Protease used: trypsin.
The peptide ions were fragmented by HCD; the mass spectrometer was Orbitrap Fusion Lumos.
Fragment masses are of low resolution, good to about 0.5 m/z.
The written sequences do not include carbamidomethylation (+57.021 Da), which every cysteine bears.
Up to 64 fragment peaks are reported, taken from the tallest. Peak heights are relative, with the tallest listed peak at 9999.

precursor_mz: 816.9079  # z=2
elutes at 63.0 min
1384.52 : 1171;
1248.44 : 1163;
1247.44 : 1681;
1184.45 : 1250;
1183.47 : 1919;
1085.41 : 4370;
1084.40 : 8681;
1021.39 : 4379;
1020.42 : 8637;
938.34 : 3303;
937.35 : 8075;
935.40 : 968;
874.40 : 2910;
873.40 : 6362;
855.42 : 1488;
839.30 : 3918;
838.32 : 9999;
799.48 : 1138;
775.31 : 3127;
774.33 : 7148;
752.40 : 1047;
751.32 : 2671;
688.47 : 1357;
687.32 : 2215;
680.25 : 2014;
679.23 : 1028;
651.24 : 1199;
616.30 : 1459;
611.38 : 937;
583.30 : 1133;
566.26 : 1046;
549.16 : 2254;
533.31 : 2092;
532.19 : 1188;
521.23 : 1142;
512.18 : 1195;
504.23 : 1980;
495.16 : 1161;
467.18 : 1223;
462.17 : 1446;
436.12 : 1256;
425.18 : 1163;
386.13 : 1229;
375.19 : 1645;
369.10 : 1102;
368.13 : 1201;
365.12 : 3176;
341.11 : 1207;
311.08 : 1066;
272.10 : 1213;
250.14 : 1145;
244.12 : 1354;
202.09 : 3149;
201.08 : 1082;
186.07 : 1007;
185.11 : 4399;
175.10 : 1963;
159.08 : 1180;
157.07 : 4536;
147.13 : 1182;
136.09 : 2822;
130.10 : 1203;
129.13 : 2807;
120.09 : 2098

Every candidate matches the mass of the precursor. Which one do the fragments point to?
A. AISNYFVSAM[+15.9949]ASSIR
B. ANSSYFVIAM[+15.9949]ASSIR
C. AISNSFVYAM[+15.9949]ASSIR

Choice A (AISNYFVSAM[+15.9949]ASSIR). b and y ions matched: 14 for A, 7 for B and 10 for C.

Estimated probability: 0.99
Marked peaks: {"y1+": 175.10, "y3+": 375.19, "y4+": 462.17, "y5+": 533.31, "y6+": 680.25, "y7+": 751.32, "y8+": 838.32, "y9+": 937.35, "y10+": 1084.40, "y11+": 1247.44, "b2+": 185.11, "b3+": 272.10, "b4+": 386.13, "b5+": 549.16, "b4-H2O+": 368.13, "b5-NH3+": 532.19, "b6-NH3+": 679.23, "b9-H2O+": 935.40, "a2+": 157.07, "a3+": 244.12, "a5+": 521.23, "F immonium": 120.09, "Y immonium": 136.09, "y7+ M+1": 752.40, "y8+ M+1": 839.30, "y9+ M+1": 938.34, "y10+ M+1": 1085.41, "y11+ M+1": 1248.44}